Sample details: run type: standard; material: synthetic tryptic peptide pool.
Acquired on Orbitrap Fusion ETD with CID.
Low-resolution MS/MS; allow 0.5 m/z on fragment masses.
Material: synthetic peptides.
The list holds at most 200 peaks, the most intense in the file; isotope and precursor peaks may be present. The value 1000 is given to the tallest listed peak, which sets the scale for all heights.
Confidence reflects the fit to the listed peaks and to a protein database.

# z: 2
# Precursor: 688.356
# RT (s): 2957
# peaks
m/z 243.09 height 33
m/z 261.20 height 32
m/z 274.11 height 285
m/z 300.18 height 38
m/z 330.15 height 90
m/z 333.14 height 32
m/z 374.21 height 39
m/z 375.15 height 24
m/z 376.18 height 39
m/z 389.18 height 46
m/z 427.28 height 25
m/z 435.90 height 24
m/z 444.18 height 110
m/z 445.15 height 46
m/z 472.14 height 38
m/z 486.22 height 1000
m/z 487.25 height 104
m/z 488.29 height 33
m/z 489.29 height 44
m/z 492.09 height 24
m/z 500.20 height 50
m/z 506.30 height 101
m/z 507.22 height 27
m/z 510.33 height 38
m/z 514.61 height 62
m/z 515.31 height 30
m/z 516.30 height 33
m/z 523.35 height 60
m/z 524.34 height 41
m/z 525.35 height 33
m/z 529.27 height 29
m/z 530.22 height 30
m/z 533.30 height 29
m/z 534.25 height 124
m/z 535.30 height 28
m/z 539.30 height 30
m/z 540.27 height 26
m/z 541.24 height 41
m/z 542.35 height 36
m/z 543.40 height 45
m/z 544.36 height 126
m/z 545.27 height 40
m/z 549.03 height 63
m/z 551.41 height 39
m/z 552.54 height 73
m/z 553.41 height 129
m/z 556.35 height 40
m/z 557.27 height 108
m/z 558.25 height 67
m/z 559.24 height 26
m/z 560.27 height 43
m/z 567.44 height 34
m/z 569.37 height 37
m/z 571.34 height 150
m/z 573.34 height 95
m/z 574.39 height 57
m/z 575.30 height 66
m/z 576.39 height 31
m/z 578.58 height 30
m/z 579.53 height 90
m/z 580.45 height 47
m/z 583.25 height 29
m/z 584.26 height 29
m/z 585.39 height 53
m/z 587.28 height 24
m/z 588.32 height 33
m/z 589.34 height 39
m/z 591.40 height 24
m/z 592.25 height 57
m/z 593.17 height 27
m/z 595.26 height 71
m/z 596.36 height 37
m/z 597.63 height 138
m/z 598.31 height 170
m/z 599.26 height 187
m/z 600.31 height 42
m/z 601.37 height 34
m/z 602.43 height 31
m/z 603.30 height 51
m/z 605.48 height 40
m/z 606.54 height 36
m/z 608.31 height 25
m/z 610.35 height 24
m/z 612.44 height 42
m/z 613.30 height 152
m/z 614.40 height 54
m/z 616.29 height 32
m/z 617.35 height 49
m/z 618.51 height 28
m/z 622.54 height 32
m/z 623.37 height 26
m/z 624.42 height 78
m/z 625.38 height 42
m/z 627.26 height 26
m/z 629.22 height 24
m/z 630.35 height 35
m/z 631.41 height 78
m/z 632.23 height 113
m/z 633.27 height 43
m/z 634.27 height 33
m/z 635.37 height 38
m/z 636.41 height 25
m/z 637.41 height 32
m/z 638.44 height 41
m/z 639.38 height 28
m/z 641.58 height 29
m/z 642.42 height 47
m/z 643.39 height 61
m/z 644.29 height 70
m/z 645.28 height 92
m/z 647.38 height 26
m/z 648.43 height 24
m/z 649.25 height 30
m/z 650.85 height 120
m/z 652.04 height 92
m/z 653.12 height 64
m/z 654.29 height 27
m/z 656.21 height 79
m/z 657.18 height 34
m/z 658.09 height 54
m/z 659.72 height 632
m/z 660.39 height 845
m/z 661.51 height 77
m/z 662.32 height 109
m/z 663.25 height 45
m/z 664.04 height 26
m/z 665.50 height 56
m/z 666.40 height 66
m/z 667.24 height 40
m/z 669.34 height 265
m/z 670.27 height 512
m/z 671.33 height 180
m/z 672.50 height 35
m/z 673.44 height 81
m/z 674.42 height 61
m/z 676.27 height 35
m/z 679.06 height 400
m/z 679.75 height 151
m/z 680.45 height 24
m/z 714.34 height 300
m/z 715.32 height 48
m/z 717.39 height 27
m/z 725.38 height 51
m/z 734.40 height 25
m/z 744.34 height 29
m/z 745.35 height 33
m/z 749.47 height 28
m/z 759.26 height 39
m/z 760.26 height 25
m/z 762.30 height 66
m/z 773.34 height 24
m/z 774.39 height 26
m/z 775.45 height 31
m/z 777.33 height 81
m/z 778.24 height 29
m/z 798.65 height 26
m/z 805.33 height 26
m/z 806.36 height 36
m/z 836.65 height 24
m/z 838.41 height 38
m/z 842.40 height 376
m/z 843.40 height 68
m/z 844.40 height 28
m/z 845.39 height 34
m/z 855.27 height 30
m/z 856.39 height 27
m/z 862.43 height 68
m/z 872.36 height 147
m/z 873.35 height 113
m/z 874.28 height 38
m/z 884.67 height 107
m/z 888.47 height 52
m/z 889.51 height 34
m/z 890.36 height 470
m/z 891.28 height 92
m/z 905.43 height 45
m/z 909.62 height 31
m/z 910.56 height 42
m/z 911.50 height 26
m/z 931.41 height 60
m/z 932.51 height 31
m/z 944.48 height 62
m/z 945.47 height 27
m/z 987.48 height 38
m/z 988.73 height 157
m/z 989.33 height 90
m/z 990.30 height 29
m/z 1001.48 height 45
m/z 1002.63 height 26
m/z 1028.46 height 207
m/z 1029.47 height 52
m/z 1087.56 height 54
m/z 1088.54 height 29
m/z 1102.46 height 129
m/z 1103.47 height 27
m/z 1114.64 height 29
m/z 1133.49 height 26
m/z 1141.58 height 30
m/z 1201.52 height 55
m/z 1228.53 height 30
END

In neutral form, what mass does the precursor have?
1374.697 Da, where the mass equals 2 times (m/z − 1.00728).

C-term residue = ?
R, that is, arginine.

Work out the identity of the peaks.
274.11 y2; 389.18 y3; 486.22 y4; 599.26 y5; 714.34 y6; 842.40 y7; 1028.46 y8; 1141.58 y9; 571.34 y9++; 534.25 b4; 662.32 b5; 777.33 b6; 890.36 b7; 987.48 b8; 1102.46 b9; 1201.52 b10; 330.15 b3-H2O; 644.29 b5-H2O; 645.28 b5-NH3; 759.26 b6-H2O; 872.36 b7-H2O; 679.06 p-H2O++; 487.25 y4 13C; 535.30 b4 13C; 600.31 y5 13C; 663.25 b5 13C; 715.32 y6 13C; 778.24 b6 13C; 843.40 y7 13C; 891.28 b7 13C; 1029.47 y8 13C; 1103.47 b9 13C

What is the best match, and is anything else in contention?
1) FSLWQDIPDVR [confident]